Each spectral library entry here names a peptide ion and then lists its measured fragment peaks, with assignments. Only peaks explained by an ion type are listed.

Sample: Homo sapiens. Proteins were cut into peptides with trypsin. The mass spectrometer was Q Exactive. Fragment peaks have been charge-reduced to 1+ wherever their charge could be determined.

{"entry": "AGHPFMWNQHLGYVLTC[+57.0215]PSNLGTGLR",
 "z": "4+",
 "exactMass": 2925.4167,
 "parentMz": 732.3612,
 "mz": [238.129, 248.114, 266.125, 281.123, 299.135, 345.224, 412.217, 446.274, 503.293, 616.376, 618.306, 641.283, 730.419, 761.840, 800.424, 817.453, 896.495, 914.506, 1069.468, 1074.534, 1206.524, 1319.611, 1376.636, 1511.703, 1539.693, 1610.772, 1638.761, 1751.844, 1834.888],
 "rel_int": [2, 7, 42, 2, 6, 3, 2, 2, 48, 9, 3, 3, 24, 2, 2, 20, 5, 100, 3, 11, 12, 11, 25, 26, 78, 18, 65, 17, 28],
 "assignment": ["a3", "b3-H2O", "b3", "int(PSN-H2O)", "int(PSN)", "y3", "int(PSNL)", "y4", "y5", "y6", "b16+++", "b6", "y7", "b13-NH3++", "y8-NH3", "y8", "y9-H2O", "y9", "b9", "y10", "b10", "b11", "b12", "a13", "b13", "a14", "b14", "b15", "b16-H2O"]}
Assignment confidence: 99%

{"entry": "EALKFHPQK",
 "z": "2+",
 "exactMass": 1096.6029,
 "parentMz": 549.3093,
 "mz": [84.045, 84.081, 86.097, 101.107, 102.055, 110.071, 120.081, 129.102, 130.086, 147.112, 173.092, 201.087, 226.118, 242.186, 258.143, 372.223, 392.728, 509.277, 540.305, 571.321, 656.351, 708.384, 784.444],
 "rel_int": [15, 45, 79, 5, 19, 17, 8, 100, 21, 40, 19, 31, 36, 4, 5, 57, 5, 5, 8, 6, 14, 8, 8],
 "assignment": ["imm. E-H2O", "imm. K-NH3", "imm. L/I", "imm. K", "a1", "imm. H", "imm. F", "y1-H2O", "y1-NH3", "y1", "a2", "b2", "int(PQ)", "int(LK)", "y2-NH3", "y3", "y6++", "y4", "parent-H2O++", "b5-H2O", "y5", "b6-H2O", "y6"]}
Assignment confidence: 99%

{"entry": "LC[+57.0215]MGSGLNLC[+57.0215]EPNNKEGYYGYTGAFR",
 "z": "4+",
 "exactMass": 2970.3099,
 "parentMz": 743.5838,
 "mz": [212.103, 221.092, 228.134, 246.127, 262.086, 274.121, 285.156, 290.080, 322.187, 326.146, 393.225, 450.246, 454.239, 551.293, 583.287, 606.241, 640.306, 701.309, 714.357, 719.322, 771.378, 815.353, 816.341, 833.363, 934.443, 946.446, 1097.501, 1154.527, 1283.565, 1736.802],
 "rel_int": [10, 7, 10, 8, 8, 45, 7, 13, 6, 11, 7, 53, 10, 72, 6, 16, 7, 7, 31, 8, 100, 6, 13, 22, 43, 8, 8, 37, 30, 30],
 "assignment": ["int(PN)", "int(GY)", "int(LN)", "a2", "int(C[+57.0215]E-CO)", "b2", "int(GLN)", "int(C[+57.0215]E)", "y2", "int(PNN)", "y3", "y4", "int(PNNK)", "y5", "int(PNNKE)", "b6", "int(PNNKEG)", "b7-H2O", "y6", "b7", "y7", "b8-H2O", "b8-NH3", "b8", "y8", "b9", "y9", "y10", "y11", "y15"]}
Assignment confidence: 99%